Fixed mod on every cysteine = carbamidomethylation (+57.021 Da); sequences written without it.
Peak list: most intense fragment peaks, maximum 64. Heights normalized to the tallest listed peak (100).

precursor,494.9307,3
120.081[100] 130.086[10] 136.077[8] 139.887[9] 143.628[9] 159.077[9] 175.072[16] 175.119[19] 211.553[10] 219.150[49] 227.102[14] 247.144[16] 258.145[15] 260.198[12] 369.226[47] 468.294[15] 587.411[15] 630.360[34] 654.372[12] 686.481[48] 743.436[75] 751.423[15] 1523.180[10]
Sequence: TGVFPETPWVPPR 0.99
Elemental formula: C71H103N17O18
Calculated monoisotopic mass: 1481.7667 Da
Precursor mass error: +2.4 ppm
Matched intensity: 55%
Bond coverage: 7 of 12
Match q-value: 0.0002
Source protein: 1-acyl-sn-glycerol-3-phosphate acyltransferase delta (Agpat4, Q8K4X7)
Protein's organism: Mus musculus
Order not shown by the fragments: T1-G2, F4-T7
Marked peaks: 175.119 y1+, 369.226 y3+, 468.294 y4+, 654.372 y5+, 751.423 y6+, 159.077 b2+, 258.145 b3+, 219.150 internal-VF-CO, 227.102 internal-PE, 247.144 internal-VF, 120.081 imm(F)

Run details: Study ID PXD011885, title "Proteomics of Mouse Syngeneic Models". The biological material was derived from Mus musculus. Recorded for this sample: strain: RENCA; tumor type: renal cancer; extract: membrane-enriched fraction. The digesting enzyme was trypsin. Peptides were fragmented with HCD and the spectra were recorded on Q Exactive.